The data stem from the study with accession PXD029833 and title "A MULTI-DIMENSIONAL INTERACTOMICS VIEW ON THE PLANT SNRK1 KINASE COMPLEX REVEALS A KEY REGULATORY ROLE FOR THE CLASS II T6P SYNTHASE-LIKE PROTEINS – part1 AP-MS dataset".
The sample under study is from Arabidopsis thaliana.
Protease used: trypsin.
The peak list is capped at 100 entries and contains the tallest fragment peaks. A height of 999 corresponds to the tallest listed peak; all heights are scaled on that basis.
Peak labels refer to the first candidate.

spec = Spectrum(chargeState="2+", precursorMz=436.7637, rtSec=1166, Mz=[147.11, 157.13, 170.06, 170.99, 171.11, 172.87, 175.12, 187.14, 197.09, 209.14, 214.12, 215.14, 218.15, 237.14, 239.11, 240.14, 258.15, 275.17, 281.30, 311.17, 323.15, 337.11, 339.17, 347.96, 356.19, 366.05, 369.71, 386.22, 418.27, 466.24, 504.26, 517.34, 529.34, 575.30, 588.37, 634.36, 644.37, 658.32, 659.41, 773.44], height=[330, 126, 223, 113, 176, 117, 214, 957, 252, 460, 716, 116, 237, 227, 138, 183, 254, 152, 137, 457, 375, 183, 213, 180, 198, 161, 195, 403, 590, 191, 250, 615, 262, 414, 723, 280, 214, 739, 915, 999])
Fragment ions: 147.11 [y1]; 418.27 [y4]; 517.34 [y5]; 588.37 [y6]; 659.41 [y7]; 214.12 [b2]; 356.19 [b4]; 197.09 [b2-NH3]; 339.17 [b4-NH3]; 171.11 [int(AV)]; 240.14 [int(VGT-H2O)]; 258.15 [int(VGT)]
Hits: {"VNAAVGTIK": "99%"}
Chemical formula: C38H69N11O12
Matched intensity: 38%
Specificity: one end was not made by the enzyme
Order taken from the database: V1-N2, G6-I8